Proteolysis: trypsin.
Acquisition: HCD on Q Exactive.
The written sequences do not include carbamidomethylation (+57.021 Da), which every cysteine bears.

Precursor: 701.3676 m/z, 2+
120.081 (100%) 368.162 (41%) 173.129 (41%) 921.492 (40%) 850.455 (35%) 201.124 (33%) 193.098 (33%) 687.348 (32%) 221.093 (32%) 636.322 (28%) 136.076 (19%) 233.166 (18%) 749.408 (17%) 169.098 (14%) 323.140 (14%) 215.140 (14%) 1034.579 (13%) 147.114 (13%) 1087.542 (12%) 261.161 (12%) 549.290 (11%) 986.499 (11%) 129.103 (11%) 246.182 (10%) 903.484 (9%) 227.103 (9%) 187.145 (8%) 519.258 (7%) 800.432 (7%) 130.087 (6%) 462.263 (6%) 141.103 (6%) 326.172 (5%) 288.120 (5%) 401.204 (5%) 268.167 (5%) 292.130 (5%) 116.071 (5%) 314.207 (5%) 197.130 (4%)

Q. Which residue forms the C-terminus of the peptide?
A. K, lysine.

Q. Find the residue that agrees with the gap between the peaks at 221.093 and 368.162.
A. The gap is 147.069, which matches phenylalanine (F), residue mass 147.068.

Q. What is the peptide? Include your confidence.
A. GYFLATLSSSEVK - 0.99

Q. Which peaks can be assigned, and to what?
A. 120.081 is imm. F | 129.103 is y1-H2O | 130.087 is y1-NH3 | 136.076 is imm. Y | 147.114 is y1 | 173.129 is internal LS-CO | 187.145 is internal TL-CO | 193.098 is a2 | 197.130 is internal TL-H2O | 201.124 is internal LS | 215.140 is internal TL | 221.093 is b2 | 233.166 is internal FL-CO | 246.182 is y2 | 261.161 is internal FL | 368.162 is b3 | 549.290 is y5 | 636.322 is y6 | 749.408 is y7 | 850.455 is y8 | 903.484 is y9-H2O | 921.492 is y9 | 1034.579 is y10

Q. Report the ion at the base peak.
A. m/z 120.081: imm. F, the immonium ion of phenylalanine.

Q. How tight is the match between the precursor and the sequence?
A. theoretical_mz=701.3666; error=+1.4 ppm.